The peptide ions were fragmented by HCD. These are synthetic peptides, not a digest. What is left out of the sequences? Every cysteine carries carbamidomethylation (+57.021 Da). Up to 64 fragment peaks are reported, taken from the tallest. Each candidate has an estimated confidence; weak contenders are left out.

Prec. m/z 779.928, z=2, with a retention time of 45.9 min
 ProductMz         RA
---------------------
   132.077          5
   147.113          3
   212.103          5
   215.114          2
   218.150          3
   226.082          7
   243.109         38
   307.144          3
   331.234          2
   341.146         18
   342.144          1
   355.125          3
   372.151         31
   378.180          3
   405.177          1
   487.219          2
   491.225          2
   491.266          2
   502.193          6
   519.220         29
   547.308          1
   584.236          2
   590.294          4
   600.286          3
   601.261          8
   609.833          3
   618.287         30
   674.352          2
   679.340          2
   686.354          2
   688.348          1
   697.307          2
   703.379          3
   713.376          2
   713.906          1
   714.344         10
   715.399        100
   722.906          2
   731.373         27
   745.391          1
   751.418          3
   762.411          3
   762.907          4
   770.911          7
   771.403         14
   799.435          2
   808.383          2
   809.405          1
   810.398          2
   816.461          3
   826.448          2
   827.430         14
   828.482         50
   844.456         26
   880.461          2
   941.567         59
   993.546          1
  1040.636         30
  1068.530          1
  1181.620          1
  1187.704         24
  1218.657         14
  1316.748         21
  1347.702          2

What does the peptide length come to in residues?
14 amino acid residues.

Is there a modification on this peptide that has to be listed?
No, none.

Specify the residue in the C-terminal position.
It is lysine (K).

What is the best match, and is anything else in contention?
  NQEFVLLPASEIAK, probability 99%

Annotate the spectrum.
- y1, 147.113
- a2, 215.114
- y2, 218.150
- b2-NH3, 226.082
- b2, 243.109
- y3, 331.234
- b3-NH3, 355.125
- b3, 372.151
- internal-QEF, 405.177
- a4, 491.225
- b4-NH3, 502.193
- b4, 519.220
- y5, 547.308
- a5, 590.294
- b5-NH3, 601.261
- b5, 618.287
- a6, 703.379
- y13-H2O++, 713.906
- b6-NH3, 714.344
- y7, 715.399
- y13++, 722.906
- b6, 731.373
- a7, 816.461
- b7-H2O, 826.448
- b7-NH3, 827.430
- y8, 828.482
- b7, 844.456
- y9, 941.567
- y10, 1040.636
- y11, 1187.704
- y12, 1316.748

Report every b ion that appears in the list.
b2, b3, b4, b5, b6 and b7.